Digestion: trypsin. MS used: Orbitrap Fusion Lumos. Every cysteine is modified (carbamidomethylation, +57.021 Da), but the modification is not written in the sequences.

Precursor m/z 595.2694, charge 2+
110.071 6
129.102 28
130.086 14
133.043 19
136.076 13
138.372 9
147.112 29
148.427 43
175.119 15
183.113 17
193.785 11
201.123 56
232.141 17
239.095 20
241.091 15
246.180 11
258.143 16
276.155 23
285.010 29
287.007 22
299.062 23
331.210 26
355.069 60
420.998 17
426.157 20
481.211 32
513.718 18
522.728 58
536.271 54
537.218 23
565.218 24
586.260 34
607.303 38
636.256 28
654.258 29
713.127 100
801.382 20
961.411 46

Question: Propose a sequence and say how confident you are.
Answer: EVCGHAPYEK, almost certain, 99%

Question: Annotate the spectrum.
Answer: 201.123: a2, 536.271: y4, 961.411: y8, 607.303: y5, 586.260: precursor-18(2+), 481.211: y8(2+), 654.258: b6, 147.112: y1, 636.256: b6-18, 129.102: y1-18, 565.218: b5-18, 276.155: y2, 801.382: y7, 133.043: Imm-C(cam), 258.143: y2-18, 130.086: y1-17, 136.076: Imm-Y, 110.071: Imm-H

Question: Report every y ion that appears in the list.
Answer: y1, y2, y4, y5, y7 and y8.

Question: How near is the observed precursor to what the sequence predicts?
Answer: By calculation the m/z is 595.2690, which means an error of +0.7 ppm.